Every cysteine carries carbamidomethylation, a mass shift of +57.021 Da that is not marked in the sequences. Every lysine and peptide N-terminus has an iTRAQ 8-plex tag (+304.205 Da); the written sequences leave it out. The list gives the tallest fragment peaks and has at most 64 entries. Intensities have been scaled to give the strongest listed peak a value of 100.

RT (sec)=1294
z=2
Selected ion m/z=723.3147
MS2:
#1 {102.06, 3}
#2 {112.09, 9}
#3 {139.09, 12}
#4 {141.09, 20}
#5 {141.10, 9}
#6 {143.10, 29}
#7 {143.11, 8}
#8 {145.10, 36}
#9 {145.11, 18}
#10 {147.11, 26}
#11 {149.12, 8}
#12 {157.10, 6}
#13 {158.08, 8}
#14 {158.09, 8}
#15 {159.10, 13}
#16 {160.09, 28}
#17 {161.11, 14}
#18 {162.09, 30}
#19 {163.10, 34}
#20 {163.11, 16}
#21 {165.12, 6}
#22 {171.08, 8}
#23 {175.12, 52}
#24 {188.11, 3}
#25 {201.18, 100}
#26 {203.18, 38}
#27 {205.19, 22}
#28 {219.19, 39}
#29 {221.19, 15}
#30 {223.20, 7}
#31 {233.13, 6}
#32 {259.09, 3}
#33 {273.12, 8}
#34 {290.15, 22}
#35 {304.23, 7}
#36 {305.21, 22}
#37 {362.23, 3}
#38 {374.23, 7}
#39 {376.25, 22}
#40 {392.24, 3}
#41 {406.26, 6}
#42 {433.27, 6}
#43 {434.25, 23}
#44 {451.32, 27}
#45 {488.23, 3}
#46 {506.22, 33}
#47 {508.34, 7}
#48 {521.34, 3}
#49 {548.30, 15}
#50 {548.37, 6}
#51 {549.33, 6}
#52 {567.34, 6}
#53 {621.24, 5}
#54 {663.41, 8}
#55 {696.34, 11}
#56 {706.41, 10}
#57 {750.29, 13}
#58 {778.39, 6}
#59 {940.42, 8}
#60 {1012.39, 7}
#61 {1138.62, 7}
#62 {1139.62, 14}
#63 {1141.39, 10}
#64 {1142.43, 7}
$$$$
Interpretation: EFDEDSEDR
Certainty: very strong
PTMs: only the fixed ones | Elemental formula: C52[13C]7H88N15[15N]O26 | Error: -7.8 ppm | Matched intensity: 24% | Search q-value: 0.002 | From protein: Septin-9 (SEPTIN9, Q9UHD8) | Species: Homo sapiens
Peak identities: {"y1": 175.12, "y4": 506.22, "b1": 434.25, "y2": 290.15, "whole tag": 305.21, "y6": 750.29, "b3": 696.34, "imm R-NH3": 112.09, "b5": 940.42, "y1-NH3": 158.09, "y2-NH3": 273.12, "y8": 1012.39, "a1": 406.26, "y5": 621.24, "imm E": 102.06}

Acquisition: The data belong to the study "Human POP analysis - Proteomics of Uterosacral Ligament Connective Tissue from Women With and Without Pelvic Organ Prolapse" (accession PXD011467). Sample from Homo sapiens. The study looks for proteins that differ in uterosacral ligament connective tissue between women with pelvic organ prolapse and control women. Tissue from four prolapse patients and four controls was labelled with iTRAQ, and the labelled samples were pooled and analysed together; candidates were checked by western blot. Experimental condition: material: uterosacral ligament connective tissue. Proteolytic enzyme: trypsin. What were the spectra measured on? Q Exactive.